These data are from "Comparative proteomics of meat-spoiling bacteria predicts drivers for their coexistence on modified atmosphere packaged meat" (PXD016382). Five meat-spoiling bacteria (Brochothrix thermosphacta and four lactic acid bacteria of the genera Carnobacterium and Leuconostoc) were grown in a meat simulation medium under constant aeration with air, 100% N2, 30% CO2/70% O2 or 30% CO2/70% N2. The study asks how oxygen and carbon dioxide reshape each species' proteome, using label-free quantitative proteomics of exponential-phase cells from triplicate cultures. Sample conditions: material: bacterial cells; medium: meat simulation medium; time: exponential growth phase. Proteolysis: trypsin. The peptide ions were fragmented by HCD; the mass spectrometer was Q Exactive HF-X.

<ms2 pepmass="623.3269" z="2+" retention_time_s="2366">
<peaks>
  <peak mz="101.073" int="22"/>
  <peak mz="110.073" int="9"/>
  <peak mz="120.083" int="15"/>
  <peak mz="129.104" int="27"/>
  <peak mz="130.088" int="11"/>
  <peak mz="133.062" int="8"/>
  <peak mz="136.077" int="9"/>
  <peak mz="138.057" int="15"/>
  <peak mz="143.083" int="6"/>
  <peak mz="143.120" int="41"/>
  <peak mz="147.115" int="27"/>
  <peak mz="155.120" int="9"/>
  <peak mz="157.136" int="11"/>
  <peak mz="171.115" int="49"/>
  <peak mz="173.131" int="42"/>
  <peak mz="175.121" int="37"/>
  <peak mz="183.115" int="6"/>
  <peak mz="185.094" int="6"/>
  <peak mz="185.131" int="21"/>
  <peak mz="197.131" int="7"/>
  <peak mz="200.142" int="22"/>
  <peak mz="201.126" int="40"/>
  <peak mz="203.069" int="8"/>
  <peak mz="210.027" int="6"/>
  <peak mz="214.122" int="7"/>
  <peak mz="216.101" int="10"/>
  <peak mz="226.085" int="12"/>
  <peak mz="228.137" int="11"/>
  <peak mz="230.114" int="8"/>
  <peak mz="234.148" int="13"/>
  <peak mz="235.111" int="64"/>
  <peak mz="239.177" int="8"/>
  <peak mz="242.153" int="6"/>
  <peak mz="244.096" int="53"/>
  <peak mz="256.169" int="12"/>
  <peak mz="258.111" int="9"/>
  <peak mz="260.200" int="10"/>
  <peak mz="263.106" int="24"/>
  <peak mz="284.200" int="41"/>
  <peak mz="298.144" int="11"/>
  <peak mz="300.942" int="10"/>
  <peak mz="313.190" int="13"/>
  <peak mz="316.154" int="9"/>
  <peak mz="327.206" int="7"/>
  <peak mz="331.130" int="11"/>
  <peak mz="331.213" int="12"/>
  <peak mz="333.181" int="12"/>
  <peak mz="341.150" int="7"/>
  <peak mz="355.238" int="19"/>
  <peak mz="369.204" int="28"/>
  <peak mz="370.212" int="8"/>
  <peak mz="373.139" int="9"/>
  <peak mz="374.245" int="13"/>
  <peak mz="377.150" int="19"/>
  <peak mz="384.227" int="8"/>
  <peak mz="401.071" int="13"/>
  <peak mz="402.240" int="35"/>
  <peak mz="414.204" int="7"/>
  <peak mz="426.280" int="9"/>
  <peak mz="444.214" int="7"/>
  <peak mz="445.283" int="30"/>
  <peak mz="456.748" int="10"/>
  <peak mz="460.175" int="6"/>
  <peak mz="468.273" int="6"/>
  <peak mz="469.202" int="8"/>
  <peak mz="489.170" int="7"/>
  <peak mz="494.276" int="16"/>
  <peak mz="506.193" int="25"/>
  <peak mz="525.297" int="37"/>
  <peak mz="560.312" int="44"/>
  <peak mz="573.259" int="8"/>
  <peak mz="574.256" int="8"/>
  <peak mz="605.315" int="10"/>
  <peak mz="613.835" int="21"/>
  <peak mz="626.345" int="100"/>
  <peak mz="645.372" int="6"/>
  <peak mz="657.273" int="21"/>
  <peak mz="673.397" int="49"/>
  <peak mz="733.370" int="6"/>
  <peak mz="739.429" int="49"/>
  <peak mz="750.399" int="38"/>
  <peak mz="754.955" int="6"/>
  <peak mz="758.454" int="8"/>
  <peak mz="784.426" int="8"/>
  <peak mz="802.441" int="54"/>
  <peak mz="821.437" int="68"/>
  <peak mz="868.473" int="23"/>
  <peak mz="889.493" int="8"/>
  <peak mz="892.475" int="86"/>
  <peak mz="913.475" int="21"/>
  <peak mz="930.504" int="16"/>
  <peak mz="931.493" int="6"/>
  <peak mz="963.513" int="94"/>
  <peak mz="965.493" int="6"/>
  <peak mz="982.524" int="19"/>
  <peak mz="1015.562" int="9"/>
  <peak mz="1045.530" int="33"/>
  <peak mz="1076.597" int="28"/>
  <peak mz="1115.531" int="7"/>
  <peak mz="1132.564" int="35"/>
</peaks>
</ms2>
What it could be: {"LSDQELDANIK": "99%"}
Mods: none
Theoretical neutral mass: 1244.6248 Da
Explained intensity: 28%
Bond coverage: 10 of 10
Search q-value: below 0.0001
Measured neutral mass: 1244.639 Da
Peak assignments: 802.44 (y7) | 673.40 (y6) | 560.31 (y5) | 173.13 (a2) | 201.13 (b2) | 1132.56 (y10) | 1045.53 (y9) | 445.28 (y4) | 147.12 (y1) | 129.10 (y1-H2O) | 101.07 (immonium Q) | 913.48 (y8-NH3) | 930.50 (y8) | 374.25 (y3) | 331.13 (internal SDQ) | 298.14 (b3-H2O) | 130.09 (y1-NH3) | 260.20 (y2) | 456.75 (y8-H2O++) | 373.14 (internal DQE) | 316.15 (b3) | 784.43 (y7-H2O) | 573.26 (b5) | 444.21 (b4) | 414.20 (internal LDAN) | 1115.53 (y10-NH3) | 183.12 (b2-H2O) | 460.18 (internal SDQE)
Looks chimeric with: AVIAAAQQYGVR (2+, m/z 623.86): 171.12 (b2) | 175.12 (y1) | 284.20 (b3) | 331.21 (y3) | 355.24 (b4) | 426.28 (b5) | 494.28 (y4) | 750.40 (y6) | 821.44 (y7) | 892.48 (y8) | 963.51 (y9) | 1076.60 (y10)